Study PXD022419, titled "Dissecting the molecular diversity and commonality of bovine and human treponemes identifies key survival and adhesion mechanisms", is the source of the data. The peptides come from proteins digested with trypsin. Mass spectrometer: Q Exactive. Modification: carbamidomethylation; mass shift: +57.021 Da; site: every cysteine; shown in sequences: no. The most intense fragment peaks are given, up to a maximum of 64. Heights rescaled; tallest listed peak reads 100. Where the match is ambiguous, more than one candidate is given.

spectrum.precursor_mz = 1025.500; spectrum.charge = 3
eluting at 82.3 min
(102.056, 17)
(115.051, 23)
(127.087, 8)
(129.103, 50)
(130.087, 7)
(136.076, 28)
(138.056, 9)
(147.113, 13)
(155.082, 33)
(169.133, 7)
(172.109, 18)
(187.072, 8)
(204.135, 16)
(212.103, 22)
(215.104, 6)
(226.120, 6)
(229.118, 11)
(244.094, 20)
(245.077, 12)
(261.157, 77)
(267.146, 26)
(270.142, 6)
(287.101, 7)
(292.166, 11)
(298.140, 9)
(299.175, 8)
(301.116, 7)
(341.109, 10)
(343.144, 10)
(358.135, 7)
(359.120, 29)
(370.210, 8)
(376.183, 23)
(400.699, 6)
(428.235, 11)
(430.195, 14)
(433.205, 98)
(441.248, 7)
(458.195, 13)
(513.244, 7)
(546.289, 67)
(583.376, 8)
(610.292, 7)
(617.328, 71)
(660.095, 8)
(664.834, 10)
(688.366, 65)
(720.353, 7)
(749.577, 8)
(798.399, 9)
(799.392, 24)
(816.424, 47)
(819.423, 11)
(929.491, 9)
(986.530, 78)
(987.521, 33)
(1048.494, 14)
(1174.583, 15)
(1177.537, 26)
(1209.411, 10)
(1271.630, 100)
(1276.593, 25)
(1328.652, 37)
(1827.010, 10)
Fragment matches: [(147.113, "y1 +K"), (204.135, "y2 +G"), (261.157, "y3 +G"), (376.183, "y4 +D"), (433.205, "y5 +G"), (546.289, "y6 +L"), (617.328, "y7 +A"), (688.366, "y8 +A"), (816.424, "y9 +Q"), (986.530, "y11 +GI"), (1174.583, "y13 +GM"), (1271.630, "y14 +P"), (1328.652, "y15 +G"), (664.834, "y15^2"), (115.051, "b2 +GG"), (244.094, "b3 +E"), (359.120, "b4 +D"), (458.195, "b5 +V"), (1048.494, "b10"), (1177.537, "b11 +E"), (1276.593, "b12 +V"), (129.103, "y1-H2O"), (130.087, "y1-NH3"), (798.399, "y9-H2O"), (799.392, "y9-NH3"), (341.109, "b4-H2O"), (430.195, "a5"), (127.087, "int. GP-CO"), (155.082, "int. GP"), (187.072, "int. GE"), (212.103, "int. GPG"), (215.104, "int. DV"), (226.120, "int. AGP"), (229.118, "int. EV"), (245.077, "int. ED"), (287.101, "int. DGN"), (292.166, "int. YK"), (343.144, "int. GPGM"), (358.135, "int. DGNA"), (370.210, "int. GIQA"), (102.056, "Imm-E"), (136.076, "Imm-Y")]
Match: GGEDVADYKIEVIDGNAGPGMGIQAALGDGGK - very strong, 99%
PTMs: none | Chemical formula: C130H208N36O48S | Theoretical neutral mass: 3073.4662 Da | Intensity explained: 84% | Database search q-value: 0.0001 | Measured neutral mass: 3073.478 Da